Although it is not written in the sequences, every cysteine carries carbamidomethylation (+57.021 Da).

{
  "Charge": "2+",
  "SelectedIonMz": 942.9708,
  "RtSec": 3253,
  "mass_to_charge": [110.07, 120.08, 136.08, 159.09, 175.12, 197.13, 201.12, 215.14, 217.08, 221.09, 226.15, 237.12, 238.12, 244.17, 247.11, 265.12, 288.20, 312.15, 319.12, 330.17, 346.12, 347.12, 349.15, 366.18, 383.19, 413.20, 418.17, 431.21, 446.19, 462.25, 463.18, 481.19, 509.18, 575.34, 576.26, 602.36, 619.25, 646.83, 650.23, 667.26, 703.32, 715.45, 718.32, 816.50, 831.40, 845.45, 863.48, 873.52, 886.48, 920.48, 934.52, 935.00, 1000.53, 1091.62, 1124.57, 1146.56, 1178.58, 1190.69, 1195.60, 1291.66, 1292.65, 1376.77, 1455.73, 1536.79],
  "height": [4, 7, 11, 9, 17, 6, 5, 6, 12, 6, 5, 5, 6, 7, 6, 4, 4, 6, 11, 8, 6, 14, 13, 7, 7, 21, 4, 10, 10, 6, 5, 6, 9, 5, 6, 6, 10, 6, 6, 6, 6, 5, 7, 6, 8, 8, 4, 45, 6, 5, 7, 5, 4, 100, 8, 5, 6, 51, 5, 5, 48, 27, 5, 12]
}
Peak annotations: {"y1 +R": 175.12, "y2 +L": 288.20, "y5 +NTV": 602.36, "y6 +L": 715.45, "y7 +T": 816.50, "y8 +G": 873.52, "y10 +FA": 1091.62, "y11 +V": 1190.69, "y12 +W": 1376.77, "y13 +C": 1536.79, "b2 +YG": 221.09, "b3 +Q": 349.15, "b4 +C": 509.18, "a4": 481.19, "int(TL-18)": 197.13, "int(TV)": 201.12, "int(TL)": 215.14, "int(CW-28)": 319.12, "int(GQC)": 346.12, "int(CW)": 347.12, "int(CWV)": 446.19, "imm F": 120.08, "imm Y": 136.08, "imm W": 159.09}
Match: YGQCWVFAGTLNTVLR [99%]
Bonds covered: 11 of 15 | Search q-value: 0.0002 | Species: Bos taurus
Further peaks fit a co-eluting peptide: TDITYPAGFMDVISIDK (2+, m/z 943.46): b2 217.08, b3 330.17, b4 431.21, y4 462.25, y10 1124.57, y11 1195.60, y12 1292.65

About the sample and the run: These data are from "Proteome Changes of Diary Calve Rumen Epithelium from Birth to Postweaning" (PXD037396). The sample originates from Bos taurus. Conditions of this sample: strain: Holstein; material: rumen epithelium. The sample was digested using trypsin. The spectra come from Q Exactive HF, and fragmentation was by HCD.